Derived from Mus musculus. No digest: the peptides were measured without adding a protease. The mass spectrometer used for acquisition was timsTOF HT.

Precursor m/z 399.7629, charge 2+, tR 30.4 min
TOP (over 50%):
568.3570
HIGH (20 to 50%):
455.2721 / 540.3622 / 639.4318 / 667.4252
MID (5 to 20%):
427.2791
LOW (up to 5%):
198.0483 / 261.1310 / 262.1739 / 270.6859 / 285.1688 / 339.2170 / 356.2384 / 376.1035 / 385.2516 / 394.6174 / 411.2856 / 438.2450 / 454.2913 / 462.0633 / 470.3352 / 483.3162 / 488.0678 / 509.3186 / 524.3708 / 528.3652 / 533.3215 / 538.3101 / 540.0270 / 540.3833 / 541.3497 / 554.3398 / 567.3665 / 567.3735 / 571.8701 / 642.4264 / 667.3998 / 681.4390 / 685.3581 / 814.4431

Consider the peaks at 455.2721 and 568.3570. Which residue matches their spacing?
Between the peaks lies a gap of 113.0849, matching leucine or isoleucine (L/I), for which the residue mass is 113.0841.

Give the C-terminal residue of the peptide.
Leucine or isoleucine, written L/I.

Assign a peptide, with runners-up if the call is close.
  RAGVALVL: 90%
  RQLGIIV: 5%

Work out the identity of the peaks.
642.4264 y7, 285.1688 b3, 455.2721 b5, 568.3570 b6, 667.4252 b7, 438.2450 b5-NH3, 427.2791 a5, 540.3622 a6, 639.4318 a7

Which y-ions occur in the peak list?
y7.

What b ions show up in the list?
b3, b5, b6 and b7.

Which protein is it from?
Thioredoxin domain-containing protein 16 (Txndc16, Q7TN22), residues 10 to 17.